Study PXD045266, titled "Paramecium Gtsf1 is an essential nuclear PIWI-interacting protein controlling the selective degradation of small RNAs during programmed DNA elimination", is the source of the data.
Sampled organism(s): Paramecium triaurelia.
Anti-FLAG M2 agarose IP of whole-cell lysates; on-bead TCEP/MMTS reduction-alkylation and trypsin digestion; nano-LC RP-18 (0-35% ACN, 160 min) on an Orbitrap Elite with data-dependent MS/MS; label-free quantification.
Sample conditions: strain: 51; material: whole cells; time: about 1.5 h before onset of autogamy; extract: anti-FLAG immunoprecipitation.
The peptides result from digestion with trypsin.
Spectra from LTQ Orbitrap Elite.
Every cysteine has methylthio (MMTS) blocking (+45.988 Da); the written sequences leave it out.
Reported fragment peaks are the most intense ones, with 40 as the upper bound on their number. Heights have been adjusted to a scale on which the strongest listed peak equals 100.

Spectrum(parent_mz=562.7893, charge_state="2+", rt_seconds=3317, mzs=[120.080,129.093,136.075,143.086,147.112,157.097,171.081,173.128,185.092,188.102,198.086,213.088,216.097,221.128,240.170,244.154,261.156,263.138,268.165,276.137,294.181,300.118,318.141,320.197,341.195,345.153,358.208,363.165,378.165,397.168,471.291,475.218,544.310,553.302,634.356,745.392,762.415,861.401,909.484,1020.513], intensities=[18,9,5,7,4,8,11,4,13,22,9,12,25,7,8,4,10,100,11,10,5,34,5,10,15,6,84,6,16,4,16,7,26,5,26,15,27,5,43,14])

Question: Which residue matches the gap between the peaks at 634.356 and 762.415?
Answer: A residue mass of 128.059, that of glutamine (Q), matches the observed gap of 128.059.

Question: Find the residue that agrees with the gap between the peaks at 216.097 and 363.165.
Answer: Difference 147.068, in line with phenylalanine (F) (residue mass 147.068).

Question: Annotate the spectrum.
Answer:
  358.21 y3+
  909.48 y7+
  762.42 y6+
  634.36 y5+
  216.10 b2+
  188.10 a2+
  120.08 Imm-F
  471.29 y4+
  745.39 y6-NH3+
  261.16 y2+
  198.09 b2-H2O+
  363.17 b3+
  345.15 b3-H2O+
  136.08 Imm-Y
  147.11 y1+

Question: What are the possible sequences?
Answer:
* NTFQYLPNK	firm

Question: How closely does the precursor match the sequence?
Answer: Referenced to the computed m/z of 562.7904, the error is -1.9 ppm.